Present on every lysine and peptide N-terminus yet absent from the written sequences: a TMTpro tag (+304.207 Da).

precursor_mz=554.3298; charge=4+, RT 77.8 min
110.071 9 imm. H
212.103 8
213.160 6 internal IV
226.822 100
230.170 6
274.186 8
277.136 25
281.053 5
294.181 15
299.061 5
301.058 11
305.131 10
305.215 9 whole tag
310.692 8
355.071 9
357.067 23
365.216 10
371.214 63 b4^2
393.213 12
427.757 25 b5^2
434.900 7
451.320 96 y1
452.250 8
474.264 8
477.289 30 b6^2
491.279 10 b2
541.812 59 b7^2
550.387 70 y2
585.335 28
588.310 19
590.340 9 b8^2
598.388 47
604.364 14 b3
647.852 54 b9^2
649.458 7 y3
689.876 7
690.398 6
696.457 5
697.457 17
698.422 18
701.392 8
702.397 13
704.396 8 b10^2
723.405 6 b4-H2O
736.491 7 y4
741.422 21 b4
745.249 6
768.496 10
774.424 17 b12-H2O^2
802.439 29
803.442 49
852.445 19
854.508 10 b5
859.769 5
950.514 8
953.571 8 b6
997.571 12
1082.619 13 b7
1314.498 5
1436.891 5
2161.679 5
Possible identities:
* GEIHIVEPDLASVVK (prob. 0.99)
Modifications: only the fixed ones | Chemical formula: C88[13C]14H170N20[15N]4O29 | Theoretical neutral mass: 2213.2917 Da | Mass error: -0.7 ppm | Bonds covered: 13 of 14 | Residues whose order the peaks leave open: G1-E2
Probable second peptide in the scan: M(+15.99)TIGEIIAEPLR, 3+, precursor 554.99. Ions: y5 585.335, y6 698.422, b5 852.445, y9 997.571

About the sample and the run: Enzyme: trypsin. Mass spectrometer: Orbitrap Fusion Lumos.